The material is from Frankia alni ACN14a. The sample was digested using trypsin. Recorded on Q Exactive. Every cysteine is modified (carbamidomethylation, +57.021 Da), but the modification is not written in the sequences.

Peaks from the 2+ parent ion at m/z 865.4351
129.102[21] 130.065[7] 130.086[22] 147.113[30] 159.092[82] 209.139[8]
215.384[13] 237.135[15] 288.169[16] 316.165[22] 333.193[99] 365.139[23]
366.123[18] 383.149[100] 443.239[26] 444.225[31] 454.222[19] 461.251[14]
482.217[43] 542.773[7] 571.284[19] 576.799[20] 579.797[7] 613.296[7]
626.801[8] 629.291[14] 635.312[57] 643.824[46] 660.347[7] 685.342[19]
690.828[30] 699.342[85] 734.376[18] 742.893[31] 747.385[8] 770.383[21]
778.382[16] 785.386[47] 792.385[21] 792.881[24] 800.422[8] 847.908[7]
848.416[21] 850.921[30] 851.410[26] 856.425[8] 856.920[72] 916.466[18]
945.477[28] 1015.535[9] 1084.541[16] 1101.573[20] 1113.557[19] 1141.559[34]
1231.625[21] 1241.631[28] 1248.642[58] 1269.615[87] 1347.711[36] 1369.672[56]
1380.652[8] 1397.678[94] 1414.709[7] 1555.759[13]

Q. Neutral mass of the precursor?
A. 1728.856 Da [(m/z − 1.00728) × 2].

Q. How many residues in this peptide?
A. The peptide has 14 residues.

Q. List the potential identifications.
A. MNHVFRPTSAQQWK
ID confidence: 0.99
Next best: none found

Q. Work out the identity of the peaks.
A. 147.113 -> y1, 333.193 -> y2, 461.251 -> y3, 660.347 -> y5, 747.385 -> y6, 945.477 -> y8, 1101.573 -> y9, 1248.642 -> y10, 1347.711 -> y11, 742.893 -> y12²⁺, 383.149 -> b3, 482.217 -> b4, 629.291 -> b5, 785.386 -> b6, 1141.559 -> b10, 571.284 -> b10²⁺, 1269.615 -> b11, 635.312 -> b11²⁺, 1397.678 -> b12, 699.342 -> b12²⁺, 792.385 -> b13²⁺, 129.102 -> y1-H2O, 130.086 -> y1-NH3, 316.165 -> y2-NH3, 443.239 -> y3-H2O, 444.225 -> y3-NH3, 1084.541 -> y9-NH3, 542.773 -> y9-NH3²⁺, 1231.625 -> y10-NH3, 734.376 -> y12-NH3²⁺, 365.139 -> b3-H2O, 366.123 -> b3-NH3, 626.801 -> b11-NH3²⁺, 1380.652 -> b12-NH3, 690.828 -> b12-NH3²⁺, 454.222 -> a4, 1113.557 -> a10, 1369.672 -> a12, 856.425 -> p-H2O²⁺, 856.920 -> p-NH3²⁺, 209.139 -> internal HV-CO, 237.135 -> internal HV, 613.296 -> internal PTSAQQ, 159.092 -> immonium W, 792.881 -> b13²⁺ 13C